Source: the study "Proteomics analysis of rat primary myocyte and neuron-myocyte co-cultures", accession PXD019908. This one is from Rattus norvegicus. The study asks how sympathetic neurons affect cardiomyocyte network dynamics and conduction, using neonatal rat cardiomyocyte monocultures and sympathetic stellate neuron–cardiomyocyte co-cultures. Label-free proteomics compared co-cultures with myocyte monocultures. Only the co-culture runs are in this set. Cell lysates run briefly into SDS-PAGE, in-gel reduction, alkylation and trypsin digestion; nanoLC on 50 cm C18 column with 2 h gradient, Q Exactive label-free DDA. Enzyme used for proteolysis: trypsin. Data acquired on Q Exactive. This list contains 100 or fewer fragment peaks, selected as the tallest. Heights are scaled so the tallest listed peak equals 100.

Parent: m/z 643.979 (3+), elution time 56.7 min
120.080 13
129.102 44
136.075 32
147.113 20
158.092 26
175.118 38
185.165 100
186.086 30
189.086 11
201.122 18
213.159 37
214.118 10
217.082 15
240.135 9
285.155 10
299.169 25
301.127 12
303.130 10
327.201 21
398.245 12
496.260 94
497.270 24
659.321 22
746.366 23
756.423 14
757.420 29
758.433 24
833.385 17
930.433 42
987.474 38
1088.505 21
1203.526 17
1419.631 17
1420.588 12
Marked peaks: 175.12: y1 +R, 496.26: y4 +PSH, 659.32: y5 +Y, 833.39: y7 +SS, 930.43: y8 +P, 1088.51: y10 +TG, 1203.53: y11 +D, 213.16: b2 +LV, 327.20: b3 +N, 158.09: y1-NH3, 185.17: a2, 186.09: int. NA, 189.09: int. SE-CO, 201.12: int. LS, 214.12: int. VN, 217.08: int. SE, 285.16: int. VNA, 299.17: int. NAL, 136.08: Imm-Y
Peptide candidates:
* LVNALSEDTGPSSYPSHR (99%)
Elemental formula: C82H128N24O30
Calculated mass: 1928.9228 Da
Intensity explained: 66%
Bond coverage: 9 of 17
Precursor neutral mass: 1928.915 Da
Order taken from the database: L1-V2, A4-E7, T9-G10, P15-H17